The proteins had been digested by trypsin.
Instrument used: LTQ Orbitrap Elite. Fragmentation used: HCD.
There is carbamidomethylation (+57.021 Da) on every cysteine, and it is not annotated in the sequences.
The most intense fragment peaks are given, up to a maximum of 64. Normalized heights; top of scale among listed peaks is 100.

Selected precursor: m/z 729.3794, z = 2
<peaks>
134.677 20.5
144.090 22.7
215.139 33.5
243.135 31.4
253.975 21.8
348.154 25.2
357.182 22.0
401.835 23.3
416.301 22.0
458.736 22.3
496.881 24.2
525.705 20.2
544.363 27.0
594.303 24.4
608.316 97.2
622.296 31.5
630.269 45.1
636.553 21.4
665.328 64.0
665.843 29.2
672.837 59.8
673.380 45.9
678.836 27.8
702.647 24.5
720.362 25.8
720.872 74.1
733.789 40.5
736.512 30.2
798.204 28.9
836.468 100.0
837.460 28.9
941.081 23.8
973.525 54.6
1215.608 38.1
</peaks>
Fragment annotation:
* 215.139 = a2
* 243.135 = b2
* 357.182 = b3
* 416.301 = y3
* 544.363 = y4
* 594.303 = a5
* 608.316 = y9 2+
* 622.296 = b5
* 672.837 = y10 2+
* 720.362 = prec-H2O 2+
* 720.872 = prec-NH3 2+
* 836.468 = y6
* 973.525 = y7
* 1215.608 = y9
Assignment: IENQHYEQIRK
Confidence: very strong
Elemental formula: C63H100N20O20
Precursor mass error: +1.4 ppm
Intensity explained: 52%
Bond coverage: 7 of 10
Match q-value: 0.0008
Order not shown by the fragments: Y6-E7, I9-K11